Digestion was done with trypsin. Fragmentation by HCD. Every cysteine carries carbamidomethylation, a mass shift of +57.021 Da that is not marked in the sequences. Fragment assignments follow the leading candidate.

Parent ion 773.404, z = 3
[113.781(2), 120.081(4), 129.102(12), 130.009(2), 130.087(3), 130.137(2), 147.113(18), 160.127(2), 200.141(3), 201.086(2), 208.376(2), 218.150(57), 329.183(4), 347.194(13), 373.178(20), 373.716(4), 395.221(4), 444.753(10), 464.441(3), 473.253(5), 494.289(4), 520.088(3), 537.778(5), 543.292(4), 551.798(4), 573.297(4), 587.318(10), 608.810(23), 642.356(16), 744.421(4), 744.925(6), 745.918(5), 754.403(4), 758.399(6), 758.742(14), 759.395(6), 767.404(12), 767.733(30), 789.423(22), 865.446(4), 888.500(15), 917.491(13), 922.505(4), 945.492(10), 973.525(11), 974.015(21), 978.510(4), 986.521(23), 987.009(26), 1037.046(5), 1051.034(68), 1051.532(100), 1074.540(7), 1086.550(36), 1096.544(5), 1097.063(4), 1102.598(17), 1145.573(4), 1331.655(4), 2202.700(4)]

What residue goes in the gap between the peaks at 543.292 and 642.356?
Gap 99.064: valine (V), residue mass 99.068.

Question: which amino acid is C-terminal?
Lysine, symbol K.

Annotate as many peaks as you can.
- y_1 +K, 147.11
- y_2 +A, 218.15
- y_3 +E, 347.19
- y_8, 945.49
- y_8++, 473.25
- y_9 +E, 1074.54
- y_9++, 537.78
- y_10 +A, 1145.57
- y_10++, 573.30
- y_11++ +A, 608.81
- y_12 +D, 1331.66
- y_18++, 973.53
- b_3 +RTD, 373.18
- b_5 +GL, 543.29
- b_6 +V, 642.36
- b_7 +F, 789.42
- b_7++, 395.22
- b_8 +V, 888.50
- b_8++, 444.75
- b_9++ +V, 494.29
- b_10 +D, 1102.60
- b_10++, 551.80
- b_11++ +A, 587.32
- b_16++, 865.45
- b_18++ +LE, 986.52
- b_19++ +E, 1051.03
- b_20++ +A, 1086.55
- y_1-H2O, 129.10
- y_1-NH3, 130.09
- y_2-H2O, 200.14
- y_3-H2O, 329.18
- parent-H2O+++, 767.40
- parent-NH3+++, 767.73
- int. AE, 201.09
- imm(F), 120.08
- b_19++ isotope, 1051.53

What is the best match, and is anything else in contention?
RTDGLVFVVDAAEAERLEEAK (99%)

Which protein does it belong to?
ADP-ribosylation factor-like protein 4D (ARL4D, P49703), residues 93 to 113.

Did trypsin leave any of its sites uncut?
Cleavage did not occur after R1 and R16; the total is 2.

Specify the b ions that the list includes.
b3, b5, b6, b7, b8, b9, b10, b11, b16, b18, b19 and b20.

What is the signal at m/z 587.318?
The ion at m/z 587.318 is b_11++, corresponding to the first 11 residues (RTDGLVFVVDA), charge 2+.